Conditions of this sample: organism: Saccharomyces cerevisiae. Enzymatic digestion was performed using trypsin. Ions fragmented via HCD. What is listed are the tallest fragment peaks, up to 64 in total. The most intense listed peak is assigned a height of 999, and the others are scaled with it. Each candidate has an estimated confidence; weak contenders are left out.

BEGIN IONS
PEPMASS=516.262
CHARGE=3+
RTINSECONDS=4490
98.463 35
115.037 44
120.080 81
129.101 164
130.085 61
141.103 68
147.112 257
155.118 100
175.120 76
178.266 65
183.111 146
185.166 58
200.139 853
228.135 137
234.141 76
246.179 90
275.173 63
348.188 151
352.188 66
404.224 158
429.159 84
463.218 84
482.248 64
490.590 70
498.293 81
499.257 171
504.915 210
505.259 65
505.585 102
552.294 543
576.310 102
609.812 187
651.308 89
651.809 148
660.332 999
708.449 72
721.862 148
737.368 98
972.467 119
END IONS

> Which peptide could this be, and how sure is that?
NITDLREEIDNSK, confident

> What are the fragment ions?
y1-NH3 130.09 | y1 147.11 | a2 200.14 | b2 228.14 | y2 234.14 | y3 348.19 | y4 463.22 | y9 2+ 552.29 | y5 576.31 | y10 2+ 609.81 | y11-H2O 2+ 651.31 | y11-NH3 2+ 651.81 | y11 2+ 660.33 | y8-H2O 972.47

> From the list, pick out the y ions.
y1, y2, y3, y4, y5, y9, y10 and y11.